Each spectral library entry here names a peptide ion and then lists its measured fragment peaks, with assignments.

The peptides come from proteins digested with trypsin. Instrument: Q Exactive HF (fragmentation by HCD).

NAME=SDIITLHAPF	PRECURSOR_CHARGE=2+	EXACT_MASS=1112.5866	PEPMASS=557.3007
[110.072,56] Imm-H|[112.077,4]|[115.050,15]|[120.081,10] Imm-F|[124.076,4]|[131.082,8]|[133.061,4]|[136.076,6]|
[141.102,6]|[145.813,4]|[147.102,5]|[147.113,5]|[157.061,49]|[169.097,7]|[175.072,39] a2|[181.108,14]|
[187.145,10]|[197.128,4]|[199.181,35]|[201.123,15]|[203.066,86] b2|[209.103,74]|[215.138,10]|[223.155,5]|
[227.176,9]|[240.655,4]|[251.149,21]|[261.132,4]|[263.139,61] y2|[270.143,9]|[288.155,13] a3|[310.208,5]|
[316.150,58] b3|[316.182,6]|[322.187,36] int. LHA|[323.131,4]|[334.179,23] y3|[350.181,20]|[352.198,76] int. TLH|[380.342,4]|
[383.231,7]|[395.239,7]|[399.187,5]|[423.234,100] int. TLHA|[429.234,6] b4|[437.286,13]|[451.227,7]|[465.279,28] int. ITLH|
[466.288,4]|[471.237,25] y4|[508.328,19]|[512.271,7] b5-H2O|[514.316,7]|[515.318,8]|[518.310,10]|[536.238,4]|
[536.319,72]|[547.333,5]|[578.361,5]|[584.317,8] y5|[649.399,11]|[685.364,29] y6|[798.444,15] y7|[851.457,7] b8
Match confidence: 99%

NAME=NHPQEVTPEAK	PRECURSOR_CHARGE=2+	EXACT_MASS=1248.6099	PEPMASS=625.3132
[105.608,4]|[110.072,36] Imm-H|[112.087,6]|[115.087,7]|[128.082,5]|[128.695,5]|[129.103,29] y1-H2O|[130.086,16] y1-NH3|
[133.061,5]|[136.076,12]|[144.606,4]|[147.113,33] y1|[151.605,4]|[158.093,7]|[161.094,4]|[161.129,12]|
[166.061,8]|[173.128,5]|[175.119,14]|[176.444,5]|[179.093,8]|[199.108,6] int. TP|[200.139,11] y2-H2O|[207.088,11]|
[218.150,34] y2|[224.114,19] a2|[226.118,11] int. PQ|[227.102,11] int. PE|[235.083,66] b2-NH3|[245.125,5]|[248.088,8]|[249.122,7]|
[252.110,100] b2|[262.177,15]|[298.139,10] int. PEA|[310.174,4]|[312.193,5]|[315.166,6]|[320.159,6]|[332.157,6]|
[346.088,5]|[355.161,8] int. PQE|[365.193,13]|[425.237,14]|[432.274,4]|[444.247,33] y4|[448.877,4]|[454.229,9] int. PQEV|
[478.279,7]|[493.255,4]|[496.250,8]|[499.762,10] y9++|[555.279,11] int. PQEVT|[581.330,99]|[607.289,17]|[608.276,9]|
[616.800,7] p-NH3++|[644.350,5]|[677.633,5]|[773.406,5] y7|[774.398,5]|[788.370,7] b7-H2O|[806.375,9] b7|[998.515,54] y9
Match confidence: 99%

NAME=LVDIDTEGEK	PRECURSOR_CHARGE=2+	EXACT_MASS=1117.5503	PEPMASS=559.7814
[102.056,2] Imm-E|[104.053,2]|[120.081,2]|[129.102,7] y1-H2O|[130.086,3] y1-NH3|[133.061,5]|[136.075,5]|[141.065,1]|
[143.118,22]|[147.113,9] y1|[159.077,3] int. EG-CO|[171.113,6]|[173.128,1]|[175.119,5]|[185.165,100] a2|[187.072,5] int. EG|
[199.071,2] int. DT-H2O|[199.180,2]|[201.123,11] int. DI-CO|[204.098,2]|[213.160,23] b2|[215.103,3] int. VD|[217.082,2] int. DT|[227.176,2]|
[228.134,3]|[229.118,5] int. DI|[240.134,2]|[243.134,1]|[257.159,1]|[258.145,3] y2-H2O|[274.189,5]|[275.048,15]|
[276.155,4] y2|[286.141,2]|[288.119,2] int. TEG|[298.101,2]|[315.165,1] y3-H2O|[328.187,11] b3|[333.177,17] y3|[343.246,1]|
[344.145,4] int. DID|[403.145,2] int. DTEG|[427.184,2]|[444.209,3] y4-H2O|[445.193,3] y4-NH3|[462.221,6] y4|[514.175,1]|[516.315,4]|
[542.291,2]|[556.223,2]|[563.267,13] y5|[631.257,2]|[660.286,2] y6-H2O|[678.291,16] y6|[690.370,1]|[691.408,2]|
[761.400,4]|[791.379,13] y7|[843.521,2]|[888.387,3] y8-H2O|[906.404,64] y8|[947.473,6]|[987.464,1] y9-H2O|[1005.471,11] y9
Match confidence: 99%

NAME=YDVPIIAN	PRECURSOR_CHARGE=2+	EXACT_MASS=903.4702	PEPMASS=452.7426
[101.071,2]|[102.055,4]|[110.072,3]|[114.092,13]|[116.035,4] y1-NH3|[120.081,9]|[129.102,6]|[130.086,3]|
[133.061,100] y1|[136.075,17] Imm-Y|[141.102,3]|[147.113,5]|[156.077,3]|[157.133,4] int. IA-CO|[159.092,3]|[169.133,3] int. VP-CO|
[172.875,2]|[173.129,6]|[182.081,2]|[183.149,39] int. PI-CO|[185.128,7] int. IA|[187.072,30] y2-NH3|[197.128,2] int. VP|[200.139,5]|
[201.124,3]|[204.098,27] y2|[207.112,3]|[211.124,2]|[211.144,47] int. PI|[228.159,5]|[242.150,3]|[251.102,5] a2|
[255.159,7]|[279.097,16] b2|[305.092,5]|[322.250,3]|[324.228,12] int. PII|[332.161,3]|[340.151,2]|[347.159,3]|
[350.132,4]|[351.096,3]|[376.150,8]|[378.166,7] b3|[392.186,3]|[395.263,4] int. PIIA|[413.208,2]|[425.241,2] int. DVPI|
[435.333,3]|[446.227,3]|[447.226,4] a4|[475.219,14] b4|[489.233,6]|[588.300,6] b5|[602.318,6]|[852.344,3]
Match confidence: 99%

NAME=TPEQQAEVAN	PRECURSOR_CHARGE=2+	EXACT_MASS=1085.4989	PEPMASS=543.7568
[100.232,4]|[101.072,8] Imm-Q|[102.056,13] Imm-E|[110.072,12]|[116.071,5]|[120.081,12]|[127.086,5]|[129.103,40]|
[130.050,6]|[130.087,14]|[133.061,100] y1|[133.071,8]|[136.076,25]|[143.118,8]|[145.061,6]|[147.113,37]|
[152.071,23]|[155.081,7]|[156.076,7]|[157.134,9]|[158.093,13]|[159.077,5]|[171.113,5] a2|[175.119,33]|
[181.097,5] b2-H2O|[185.129,15]|[187.071,23] y2-NH3|[191.118,16]|[204.098,25] y2|[213.159,6]|[219.113,13]|[220.112,5]|
[227.103,7]|[229.131,10]|[235.108,6]|[298.213,12]|[310.176,27]|[326.170,25]|[328.155,6] b3|[342.214,7]|
[343.113,10]|[374.242,6]|[411.645,5]|[456.210,7] b4|[473.239,9]|[483.220,8] int. PEQQ|[524.233,6]|[584.266,12] b5|
[655.306,10] b6|[658.867,5]|[784.345,21] b7|[883.410,8] b8
Match confidence: 99%